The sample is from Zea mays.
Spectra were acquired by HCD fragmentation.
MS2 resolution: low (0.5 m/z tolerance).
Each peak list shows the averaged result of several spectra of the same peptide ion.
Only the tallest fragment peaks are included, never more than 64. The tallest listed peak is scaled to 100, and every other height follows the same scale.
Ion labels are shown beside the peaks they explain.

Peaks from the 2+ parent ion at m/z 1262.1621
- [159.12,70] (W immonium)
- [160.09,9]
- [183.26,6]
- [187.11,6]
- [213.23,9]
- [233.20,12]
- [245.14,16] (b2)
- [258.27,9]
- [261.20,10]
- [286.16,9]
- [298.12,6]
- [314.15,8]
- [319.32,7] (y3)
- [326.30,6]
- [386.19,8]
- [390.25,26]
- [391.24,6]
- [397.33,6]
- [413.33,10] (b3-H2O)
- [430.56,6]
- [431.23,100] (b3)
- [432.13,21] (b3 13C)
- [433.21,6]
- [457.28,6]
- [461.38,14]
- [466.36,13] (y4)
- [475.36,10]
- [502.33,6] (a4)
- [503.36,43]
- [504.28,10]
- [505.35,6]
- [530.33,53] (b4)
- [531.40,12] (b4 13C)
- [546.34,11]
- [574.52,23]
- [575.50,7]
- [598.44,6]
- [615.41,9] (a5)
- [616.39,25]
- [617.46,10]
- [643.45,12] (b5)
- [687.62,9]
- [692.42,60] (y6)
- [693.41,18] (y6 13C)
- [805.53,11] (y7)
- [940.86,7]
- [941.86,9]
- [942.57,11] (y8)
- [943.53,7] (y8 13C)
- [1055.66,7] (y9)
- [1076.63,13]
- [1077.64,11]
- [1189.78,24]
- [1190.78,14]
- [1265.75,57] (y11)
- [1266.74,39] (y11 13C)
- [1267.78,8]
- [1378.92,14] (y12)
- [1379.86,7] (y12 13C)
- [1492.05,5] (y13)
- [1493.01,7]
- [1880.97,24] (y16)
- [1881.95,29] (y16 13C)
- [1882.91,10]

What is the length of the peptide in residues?
The peptide is 21 residues long.

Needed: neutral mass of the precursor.
The calculation (m/z − 1.00728) × 2 returns 2522.310 Da.

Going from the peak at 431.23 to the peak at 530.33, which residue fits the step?
The distance between the peaks is 99.10, which fits the residue mass of valine (V), 99.07.

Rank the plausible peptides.
1. DEWVLPYEIIPIIHIPEFGDK: 99%

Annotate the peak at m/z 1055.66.
That's y9 at m/z 1055.66, in other words the last 9 residues (IHIPEFGDK), charge 1+.

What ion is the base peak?
mz=431.23; ion=b3; description=the first 3 residues (DEW), charge 1+

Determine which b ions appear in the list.
b2, b3, b4 and b5.

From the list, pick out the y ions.
y3, y4, y6, y7, y8, y9, y11, y12, y13 and y16.